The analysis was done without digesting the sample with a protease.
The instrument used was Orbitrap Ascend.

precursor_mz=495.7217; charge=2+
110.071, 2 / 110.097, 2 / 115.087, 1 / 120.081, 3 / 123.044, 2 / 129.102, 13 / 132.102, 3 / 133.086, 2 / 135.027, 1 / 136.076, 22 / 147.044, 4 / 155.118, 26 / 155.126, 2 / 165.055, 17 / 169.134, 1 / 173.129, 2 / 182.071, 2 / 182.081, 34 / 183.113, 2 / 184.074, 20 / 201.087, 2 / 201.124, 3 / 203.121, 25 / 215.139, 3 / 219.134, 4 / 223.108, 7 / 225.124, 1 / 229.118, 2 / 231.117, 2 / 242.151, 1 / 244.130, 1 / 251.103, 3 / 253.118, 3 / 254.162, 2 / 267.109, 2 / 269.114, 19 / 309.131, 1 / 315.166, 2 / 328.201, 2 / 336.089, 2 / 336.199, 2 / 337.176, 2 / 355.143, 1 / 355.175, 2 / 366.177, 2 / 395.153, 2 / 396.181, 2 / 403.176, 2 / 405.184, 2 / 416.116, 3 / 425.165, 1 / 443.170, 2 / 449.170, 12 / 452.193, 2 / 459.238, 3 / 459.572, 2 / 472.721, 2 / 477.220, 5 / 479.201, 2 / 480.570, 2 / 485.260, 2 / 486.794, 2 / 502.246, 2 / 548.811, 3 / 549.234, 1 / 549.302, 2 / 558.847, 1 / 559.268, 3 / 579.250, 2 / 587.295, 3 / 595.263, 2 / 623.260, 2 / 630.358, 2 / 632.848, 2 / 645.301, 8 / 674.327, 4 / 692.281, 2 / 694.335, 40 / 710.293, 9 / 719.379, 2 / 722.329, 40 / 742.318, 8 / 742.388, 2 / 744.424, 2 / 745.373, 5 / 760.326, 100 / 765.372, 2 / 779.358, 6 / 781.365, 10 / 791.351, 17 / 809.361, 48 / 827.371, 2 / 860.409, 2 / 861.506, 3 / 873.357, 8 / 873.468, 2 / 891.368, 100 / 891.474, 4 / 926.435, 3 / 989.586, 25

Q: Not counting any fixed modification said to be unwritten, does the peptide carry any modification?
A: Negative.

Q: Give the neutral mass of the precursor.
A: It comes to 989.429 Da, via (m/z − 1.00728) × 2.

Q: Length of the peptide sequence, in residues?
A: The peptide has 8 residues.

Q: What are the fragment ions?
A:
- y6, 760.33
- y7, 891.37
- b7, 809.36
- b6, 722.33
- a6, 694.34
- y1, 182.08
- a2, 203.12
- Y immonium, 136.08
- y2, 269.11
- b7-H2O, 791.35
- a7, 781.37
- y7-H2O, 873.36
- y5, 645.30
- y6-H2O, 742.32
- y2-H2O, 251.10
- b5, 559.27
- b4, 502.25
- MDR internal, 403.18
- b7^2+, 405.18
- b2, 231.12
- b7-H2O^2+, 396.18

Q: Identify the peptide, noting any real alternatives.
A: VMDRGYSY
How sure: near certain
Alternatives: none

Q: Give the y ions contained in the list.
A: y1, y2, y5, y6 and y7.

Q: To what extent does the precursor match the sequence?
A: Theoretical m/z = 495.7211, thus error = +1.2 ppm.